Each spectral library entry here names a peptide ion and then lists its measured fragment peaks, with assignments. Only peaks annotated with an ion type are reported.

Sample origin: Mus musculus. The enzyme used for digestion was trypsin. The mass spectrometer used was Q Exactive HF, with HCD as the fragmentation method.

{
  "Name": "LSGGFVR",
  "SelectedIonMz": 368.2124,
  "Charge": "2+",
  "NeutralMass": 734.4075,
  "masses": [112.087, 120.081, 158.093, 173.129, 175.119, 201.124, 219.150, 247.144, 257.161, 262.119, 274.188, 349.151, 421.256, 478.278, 535.299, 605.307, 622.332],
  "heights": [6, 80, 19, 32, 92, 11, 8, 6, 18, 10, 15, 8, 15, 7, 62, 17, 100],
  "ion": ["immonium R-NH3", "immonium F", "y1-NH3", "a2", "y1", "b2", "FV-CO internal", "FV internal", "y2-NH3", "GGF internal", "y2", "SGGF internal", "y3", "y4", "y5", "y6-NH3", "y6"]
}
Reliability: near certain, 99%

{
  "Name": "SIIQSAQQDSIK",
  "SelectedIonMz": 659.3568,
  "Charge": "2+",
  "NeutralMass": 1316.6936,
  "masses": [129.103, 130.087, 147.113, 159.077, 173.129, 201.124, 216.098, 242.150, 244.093, 257.124, 260.198, 287.135, 314.208, 329.182, 347.230, 372.152, 462.256, 493.750, 573.288, 590.315, 701.349, 718.373, 789.411, 876.444, 986.491, 987.478, 1004.499, 1117.585],
  "heights": [34, 17, 24, 4, 100, 42, 6, 16, 5, 5, 4, 5, 5, 4, 13, 4, 9, 3, 6, 12, 6, 7, 17, 48, 6, 17, 13, 7],
  "ion": ["y1-H2O", "y1-NH3", "y1", "SA internal", "a2", "b2", "QS internal", "IQ internal", "QD internal", "QQ internal", "y2", "QSA internal", "b3", "IQS internal", "y3", "QQD internal", "y4", "y9-H2O(2+)", "y5-NH3", "y5", "y6-NH3", "y6", "y7", "y8", "y9-H2O", "y9-NH3", "y9", "y10"]
}
Reliability: near certain, 99%

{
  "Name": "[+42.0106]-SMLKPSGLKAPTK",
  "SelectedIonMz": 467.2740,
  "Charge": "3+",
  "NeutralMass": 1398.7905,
  "masses": [129.103, 130.050, 130.087, 147.113, 240.134, 242.114, 243.080, 248.161, 258.145, 261.091, 327.203, 345.214, 355.198, 370.209, 398.240, 416.251, 449.772, 483.294, 544.346, 554.331, 801.485, 898.537],
  "heights": [100, 4, 17, 21, 8, 3, 15, 4, 6, 5, 8, 14, 8, 4, 3, 10, 7, 9, 4, 9, 7, 13],
  "ion": ["y1-H2O", "b1", "y1-NH3", "y1", "SGL-H2O internal", "PSG internal", "b2-H2O", "y2", "SGL internal", "b2", "y3-H2O", "y3", "PSGL internal", "KPSG internal", "y4-H2O", "y4", "y9(2+)", "PSGLK internal", "y5", "PSGLKA internal", "y8", "y9"]
}
Reliability: near certain, 99%